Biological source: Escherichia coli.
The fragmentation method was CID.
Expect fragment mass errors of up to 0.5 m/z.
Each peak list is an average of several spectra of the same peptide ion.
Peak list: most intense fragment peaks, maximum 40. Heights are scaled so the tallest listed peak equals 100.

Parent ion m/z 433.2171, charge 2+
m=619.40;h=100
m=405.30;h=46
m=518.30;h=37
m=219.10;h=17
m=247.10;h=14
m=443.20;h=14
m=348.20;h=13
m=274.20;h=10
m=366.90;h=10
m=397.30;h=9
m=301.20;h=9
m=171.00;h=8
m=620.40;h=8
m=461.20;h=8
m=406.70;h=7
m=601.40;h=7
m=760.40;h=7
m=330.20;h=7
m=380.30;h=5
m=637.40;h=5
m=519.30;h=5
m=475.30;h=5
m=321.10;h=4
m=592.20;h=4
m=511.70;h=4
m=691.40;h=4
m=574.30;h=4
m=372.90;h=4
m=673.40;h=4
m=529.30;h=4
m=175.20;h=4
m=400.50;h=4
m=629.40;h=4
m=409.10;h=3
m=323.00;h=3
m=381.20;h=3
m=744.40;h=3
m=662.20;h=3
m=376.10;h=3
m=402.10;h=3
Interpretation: DMTLMVR, near certain
Modifications: none | Elemental formula: C35H64N10O11S2 | Theoretical neutral mass: 864.4197 Da | Intensity explained: 78% | Bond coverage: 5 of 6 | Source protein: Mechanosensing system component YbdG (ybdG, P0AAT4) | Protein positions: 344-350 | Species: Escherichia coli | Order not shown by the fragments: D1-M2
Annotation: 619.40 y5, 405.30 y3, 518.30 y4, 219.10 a2, 247.10 b2, 443.20 b4-18, 348.20 b3, 274.20 y2, 366.90 y6-18^2, 301.20 y5-18^2, 620.40 y5 iso1, 461.20 b4, 601.40 y5-18, 330.20 b3-18, 519.30 y4 iso1, 592.20 b5, 691.40 b6, 574.30 b5-18, 673.40 b6-18, 175.20 y1